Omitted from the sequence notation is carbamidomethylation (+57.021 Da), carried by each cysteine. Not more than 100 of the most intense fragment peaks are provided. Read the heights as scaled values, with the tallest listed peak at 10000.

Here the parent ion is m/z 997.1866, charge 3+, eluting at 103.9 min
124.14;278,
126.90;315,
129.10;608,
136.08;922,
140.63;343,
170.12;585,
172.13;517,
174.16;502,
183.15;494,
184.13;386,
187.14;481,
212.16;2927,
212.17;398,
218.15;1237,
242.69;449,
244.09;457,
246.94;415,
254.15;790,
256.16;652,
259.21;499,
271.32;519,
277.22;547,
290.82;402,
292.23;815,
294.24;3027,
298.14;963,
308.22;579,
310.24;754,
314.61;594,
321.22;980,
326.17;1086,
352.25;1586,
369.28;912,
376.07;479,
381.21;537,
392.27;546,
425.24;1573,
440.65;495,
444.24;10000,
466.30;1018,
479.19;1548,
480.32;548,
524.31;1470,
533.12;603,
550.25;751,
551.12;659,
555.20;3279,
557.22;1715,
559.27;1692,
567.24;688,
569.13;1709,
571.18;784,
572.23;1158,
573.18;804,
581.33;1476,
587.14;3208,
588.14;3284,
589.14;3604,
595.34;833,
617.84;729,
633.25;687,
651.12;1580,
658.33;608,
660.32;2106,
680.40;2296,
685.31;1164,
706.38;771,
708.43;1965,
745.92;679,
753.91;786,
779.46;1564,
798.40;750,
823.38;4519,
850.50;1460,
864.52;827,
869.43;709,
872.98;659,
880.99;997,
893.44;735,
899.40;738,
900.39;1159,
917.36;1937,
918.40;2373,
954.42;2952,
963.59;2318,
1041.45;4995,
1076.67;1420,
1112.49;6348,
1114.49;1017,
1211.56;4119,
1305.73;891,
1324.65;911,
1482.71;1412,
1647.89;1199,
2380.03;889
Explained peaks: 218.15 = y2 +AK, 444.24 = y4 +PE, 559.27 = y5 +D, 660.32 = y6 +T, 823.38 = y7 +Y, 954.42 = y8 +M, 1041.45 = y9 +S, 1112.49 = y10 +A, 1211.56 = y11 +V, 1324.65 = y12 +L, 1482.71 = y14 +GT, 256.16 = b3 +VGV, 466.30 = b5 +PI, 581.33 = b6 +D, 680.40 = b7 +V, 779.46 = b8 +V, 850.50 = b9 +A, 963.59 = b10 +L, 1076.67 = b11 +I, 1305.73 = b13 +ND, 1647.89 = b17-H2O, 129.10 = a2, 254.15 = internal GVP, 298.14 = internal PEA, 326.17 = internal PID, 425.24 = internal VPID, 524.31 = internal PIDVV, 595.34 = internal PIDVVA, 136.08 = imm Y
Call: VGVPIDVVALINDTTGTLVASMYTDPEAK
How sure: 0.99
Modified residues: none | Monoisotopic mass: 2988.5366 Da | Precursor mass error: +0.5 ppm | Intensity explained: 48% | Bond coverage: 20 of 28 | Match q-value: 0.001 | Protein match: Hexokinase-2 (HXK2, P83776) | Observed mass: 2988.538 Da | Order taken from the database: V1-V3, P4-I5, N12-D13, G16-T17, P26-E27, A28-K29

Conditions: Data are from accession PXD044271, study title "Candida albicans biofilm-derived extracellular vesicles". The sample derives from Candida albicans. Proteomic identification of proteins carried by extracellular vesicles isolated from 48-h biofilms of Candida albicans, used to study the vesicles' roles in caspofungin tolerance, biofilm detachment and proteolytic activity. The deposited run covers vesicles from strain SC5314. Sample details: strain: SC5314; material: biofilm-derived extracellular vesicles; medium: RPMI 1640 with HEPES; time: 48 h biofilm growth. Proteolysis: trypsin. Acquired on Q Exactive HF.